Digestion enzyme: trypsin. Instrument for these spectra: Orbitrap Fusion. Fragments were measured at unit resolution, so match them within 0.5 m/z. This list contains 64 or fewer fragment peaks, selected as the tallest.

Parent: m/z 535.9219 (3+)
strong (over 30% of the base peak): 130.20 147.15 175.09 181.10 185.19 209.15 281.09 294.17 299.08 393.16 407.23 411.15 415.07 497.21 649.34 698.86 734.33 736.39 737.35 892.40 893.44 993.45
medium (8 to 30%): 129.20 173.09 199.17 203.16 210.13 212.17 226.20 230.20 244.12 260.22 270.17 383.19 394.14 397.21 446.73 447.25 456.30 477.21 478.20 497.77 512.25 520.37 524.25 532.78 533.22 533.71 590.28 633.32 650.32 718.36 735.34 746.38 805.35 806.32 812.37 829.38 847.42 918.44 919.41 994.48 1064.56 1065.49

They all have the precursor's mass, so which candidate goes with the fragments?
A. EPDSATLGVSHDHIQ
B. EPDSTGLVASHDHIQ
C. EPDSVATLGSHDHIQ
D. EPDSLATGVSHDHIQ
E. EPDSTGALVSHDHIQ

D
Per candidate, the matched b and y ions number 9 for A, 7 for B, 7 for C, 13 for D and 7 for E.

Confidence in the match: secure, 99%
Fragment matches:
- 209.15: b2-H2O+
- 736.39: y6+
- 892.40: y8+
- 147.15: y1+
- 411.15: b4-H2O+
- 737.35: y6+ isotope
- 893.44: y8+ isotope
- 993.45: y9+
- 497.21: y9++
- 649.34: y5+
- 446.73: y8++
- 512.25: y4+
- 994.48: y9+ isotope
- 260.22: y2+
- 397.21: y3+
- 532.78: y10++
- 718.36: y6-H2O+
- 199.17: a2+ or y3++
- 1064.56: y10+